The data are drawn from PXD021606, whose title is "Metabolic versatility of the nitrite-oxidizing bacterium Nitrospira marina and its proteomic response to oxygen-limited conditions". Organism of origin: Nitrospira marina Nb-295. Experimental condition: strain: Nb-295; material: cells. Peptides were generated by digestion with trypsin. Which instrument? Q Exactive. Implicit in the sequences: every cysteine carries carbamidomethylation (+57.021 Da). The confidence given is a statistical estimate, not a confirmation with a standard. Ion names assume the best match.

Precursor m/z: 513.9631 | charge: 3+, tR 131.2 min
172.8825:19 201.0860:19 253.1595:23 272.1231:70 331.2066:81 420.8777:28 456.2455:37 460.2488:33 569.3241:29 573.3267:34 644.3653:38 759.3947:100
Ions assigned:
m/z 331.2066: y3
m/z 460.2488: y4
m/z 201.0860: b2
m/z 272.1231: b3
m/z 456.2455: b5
m/z 569.3241: b6
Possible sequences:
1. AEAALLLIDAVEGVR, probability 90%
Bonds covered: 6 of 14; From protein: sulfate adenylyltransferase (NSPZN2_10893, A0ABM8QM90); Position in protein: 113-127; Measured neutral mass: 1538.867 Da; Residues whose order the peaks leave open: A1-E2, A4-L5, L7-V11, G13-R15